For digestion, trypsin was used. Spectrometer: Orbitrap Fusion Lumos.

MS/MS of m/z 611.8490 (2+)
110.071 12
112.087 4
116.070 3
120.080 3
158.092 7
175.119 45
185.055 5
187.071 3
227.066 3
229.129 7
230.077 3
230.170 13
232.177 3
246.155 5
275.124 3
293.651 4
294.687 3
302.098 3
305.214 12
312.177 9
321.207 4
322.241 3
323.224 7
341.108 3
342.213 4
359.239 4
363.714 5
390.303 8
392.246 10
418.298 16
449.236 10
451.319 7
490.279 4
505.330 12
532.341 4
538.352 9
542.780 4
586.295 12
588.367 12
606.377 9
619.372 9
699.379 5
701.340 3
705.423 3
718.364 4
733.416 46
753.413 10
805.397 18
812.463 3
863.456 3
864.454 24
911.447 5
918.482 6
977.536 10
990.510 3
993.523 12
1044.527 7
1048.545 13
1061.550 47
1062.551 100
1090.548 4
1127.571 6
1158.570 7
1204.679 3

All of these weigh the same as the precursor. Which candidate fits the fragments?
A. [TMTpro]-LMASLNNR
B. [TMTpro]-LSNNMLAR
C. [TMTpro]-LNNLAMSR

[TMTpro]-LSNNMLAR, listed as B.

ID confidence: 0.99
Peaks accounted for: Imm-R-NH3 at 112.09; y1-NH3+ at 158.09; y1+ at 175.12; y2-NH3+ at 229.13; y2+ at 246.16; whole tag at 305.21; y3-NH3+ at 342.21; y3+ at 359.24; a1+ at 390.30; b1+ at 418.30; y4+ at 490.28; b2+ at 505.33; b3+ at 619.37; y6-NH3+ at 701.34; a4+ at 705.42; y6+ at 718.36; b4+ at 733.42; y7+ at 805.40; b5+ at 864.45; b6+ at 977.54